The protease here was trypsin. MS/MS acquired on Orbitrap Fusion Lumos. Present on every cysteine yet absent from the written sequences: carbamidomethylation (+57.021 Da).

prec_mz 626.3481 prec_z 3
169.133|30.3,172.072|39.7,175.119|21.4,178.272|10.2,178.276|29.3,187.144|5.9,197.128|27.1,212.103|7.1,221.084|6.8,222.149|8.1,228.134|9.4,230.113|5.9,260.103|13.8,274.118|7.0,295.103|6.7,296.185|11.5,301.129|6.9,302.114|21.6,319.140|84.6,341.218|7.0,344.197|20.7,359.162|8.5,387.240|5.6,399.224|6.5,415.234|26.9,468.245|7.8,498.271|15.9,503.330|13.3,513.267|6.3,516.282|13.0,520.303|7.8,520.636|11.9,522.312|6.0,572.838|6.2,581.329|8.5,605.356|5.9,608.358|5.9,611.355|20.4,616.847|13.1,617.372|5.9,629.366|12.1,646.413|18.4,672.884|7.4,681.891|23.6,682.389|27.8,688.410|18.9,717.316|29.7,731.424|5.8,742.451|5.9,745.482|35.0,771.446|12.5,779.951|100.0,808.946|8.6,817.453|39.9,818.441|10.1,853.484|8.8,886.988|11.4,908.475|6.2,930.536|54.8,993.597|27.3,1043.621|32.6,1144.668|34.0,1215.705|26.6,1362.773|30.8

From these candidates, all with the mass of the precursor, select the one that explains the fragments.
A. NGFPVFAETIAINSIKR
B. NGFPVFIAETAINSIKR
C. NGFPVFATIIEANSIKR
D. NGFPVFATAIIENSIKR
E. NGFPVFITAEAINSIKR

C (NGFPVFATIIEANSIKR).

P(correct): 99%
Fragment annotation: 169.133 (internal-PV-CO), 172.072 (b2), 175.119 (y1), 197.128 (internal-PV), 301.129 (b3-H2O), 302.114 (b3-NH3), 319.140 (b3), 344.197 (internal-FPV), 415.234 (internal-PVFA), 503.330 (y4), 516.282 (internal-PVFAT), 520.303 (y14+++), 520.636 (y14+++ isotope), 522.312 (y9++), 572.838 (y10++), 608.358 (y11++), 617.372 (y5), 629.366 (internal-PVFATI), 672.884 (y12-H2O++), 681.891 (y12++), 682.389 (y12++ isotope), 688.410 (y6), 731.424 (y13++), 779.951 (y14++), 817.453 (y7), 853.484 (y15++), 930.536 (y8), 1043.621 (y9), 1144.668 (y10), 1215.705 (y11), 1362.773 (y12)